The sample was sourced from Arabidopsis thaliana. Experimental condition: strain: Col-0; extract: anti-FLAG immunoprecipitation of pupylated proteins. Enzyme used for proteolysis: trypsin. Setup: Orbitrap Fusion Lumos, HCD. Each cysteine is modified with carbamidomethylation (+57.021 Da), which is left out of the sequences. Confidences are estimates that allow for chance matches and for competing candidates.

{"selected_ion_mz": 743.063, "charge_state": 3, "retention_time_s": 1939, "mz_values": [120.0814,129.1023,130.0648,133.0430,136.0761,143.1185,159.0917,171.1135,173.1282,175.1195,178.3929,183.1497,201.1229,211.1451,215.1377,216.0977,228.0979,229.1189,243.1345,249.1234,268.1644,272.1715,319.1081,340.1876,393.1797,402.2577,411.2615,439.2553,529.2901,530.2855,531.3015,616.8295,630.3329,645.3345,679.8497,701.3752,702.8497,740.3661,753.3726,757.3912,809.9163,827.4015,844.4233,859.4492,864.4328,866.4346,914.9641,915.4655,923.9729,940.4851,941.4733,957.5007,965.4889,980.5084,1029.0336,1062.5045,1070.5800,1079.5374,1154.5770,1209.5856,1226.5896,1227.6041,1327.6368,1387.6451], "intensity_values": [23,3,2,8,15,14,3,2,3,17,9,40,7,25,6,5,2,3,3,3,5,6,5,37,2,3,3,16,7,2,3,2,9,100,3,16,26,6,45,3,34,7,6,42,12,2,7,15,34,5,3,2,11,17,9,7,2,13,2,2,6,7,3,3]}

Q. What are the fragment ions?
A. 645.33 y11^2+; 753.37 y13^2+; 859.45 y15^2+; 183.15 int. LP-CO; 340.19 int. PLE; 809.92 y14^2+; 923.97 y16^2+; 702.85 y12^2+; 211.15 int. LP; 120.08 immonium F; 175.12 y1; 980.51 y17^2+; 439.26 int. PLEV; 915.47 y16-NH3^2+; 143.12 a2; 1029.03 y18^2+; 914.96 y16-H2O^2+; 827.40 y7-NH3; 201.12 int. IS; 844.42 y7; 215.14 int. IT; 740.37 y6-NH3; 268.16 b3; 940.49 y8-NH3; 402.26 y3; 243.13 int. LE; 757.39 y6; 531.30 y4; 173.13 int. IS-CO; 229.12 int. EV; 616.83 y10^2+; 171.11 b2

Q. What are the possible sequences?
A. GLPLEVITN(+0.98)GFQISPEEARR
Conf.: 99%